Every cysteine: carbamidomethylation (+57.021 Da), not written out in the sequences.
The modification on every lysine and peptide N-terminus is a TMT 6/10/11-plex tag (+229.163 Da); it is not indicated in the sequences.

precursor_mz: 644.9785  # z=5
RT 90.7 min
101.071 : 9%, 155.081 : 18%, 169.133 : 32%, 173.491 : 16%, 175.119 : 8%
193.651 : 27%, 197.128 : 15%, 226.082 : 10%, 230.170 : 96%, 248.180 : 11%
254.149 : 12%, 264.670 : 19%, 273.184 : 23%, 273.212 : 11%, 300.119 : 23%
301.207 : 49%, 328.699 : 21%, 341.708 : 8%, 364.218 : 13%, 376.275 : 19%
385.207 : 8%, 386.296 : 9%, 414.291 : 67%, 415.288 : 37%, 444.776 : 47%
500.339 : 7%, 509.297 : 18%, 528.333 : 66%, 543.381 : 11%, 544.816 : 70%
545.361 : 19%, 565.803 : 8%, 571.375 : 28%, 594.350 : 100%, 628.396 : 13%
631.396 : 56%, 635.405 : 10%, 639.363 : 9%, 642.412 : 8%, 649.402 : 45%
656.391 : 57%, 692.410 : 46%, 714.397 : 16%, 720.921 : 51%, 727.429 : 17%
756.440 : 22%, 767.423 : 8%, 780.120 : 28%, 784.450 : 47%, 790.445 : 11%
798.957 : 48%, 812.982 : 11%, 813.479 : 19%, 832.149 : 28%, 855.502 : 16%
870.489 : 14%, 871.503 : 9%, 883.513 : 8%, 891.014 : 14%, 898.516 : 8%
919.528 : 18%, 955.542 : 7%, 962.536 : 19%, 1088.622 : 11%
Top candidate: AINQAGVGKPSDLAGPVVAETRPGTK
Conf.: high, 99%
Alternatives: none found
Modified residues: only the fixed ones
Theoretical neutral mass: 3219.8548 Da
Matched intensity: 84%
Bond coverage: 19 of 25
Observed mass: 3219.856 Da
Order taken from the database: G8-K9, P10-S11, P16-V17, T21-R22, P23-T25
Fragment matches: Q immonium = 101.071 | int GP = 155.081 | int PV-28 = 169.133 | int PV = 197.128 | tag ion = 230.170 | int GPV = 254.149 | a(1) = 273.212 | int PSD = 300.119 | b(1) = 301.207 | y(1) = 376.275 | a(2) = 386.296 | b(2) = 414.291 | int GK = 415.288 | y(6)(2+) = 444.776 | a(3) = 500.339 | y(7)(2+) = 509.297 | b(3) = 528.333 | y(8)(2+) = 544.816 | int GVGK = 571.375 | y(9)(2+) = 594.350 | a(4) = 628.396 | y(4) = 631.396 | b(4)-17 = 639.363 | b(9)(2+) = 649.402 | b(4) = 656.391 | y(11)(2+) = 692.410 | y(12)(2+) = 720.921 | b(5) = 727.429 | y(13)(2+) = 756.440 | b(6)-17 = 767.423 | y(19)(3+) = 780.120 | b(6) = 784.450 | b(12)-17(2+) = 790.445 | b(12)(2+) = 798.957 | y(14)(2+) = 812.982 | y(14)(2+)+i = 813.479 | y(21)(3+) = 832.149 | b(13)(2+) = 855.502 | y(15)(2+) = 870.489 | b(7) = 883.513 | b(14)(2+) = 891.014 | y(23)(3+) = 898.516 | b(15)(2+) = 919.528 | y(17)(2+) = 962.536 | y(8) = 1088.622

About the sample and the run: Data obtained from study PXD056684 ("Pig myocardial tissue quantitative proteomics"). The sample analysed here came from Sus scrofa domesticus. Sample conditions: strain: Large White; material: myocardial tissue. The proteins had been digested by trypsin. Fragmentation was carried out by HCD, with Orbitrap Fusion as the instrument.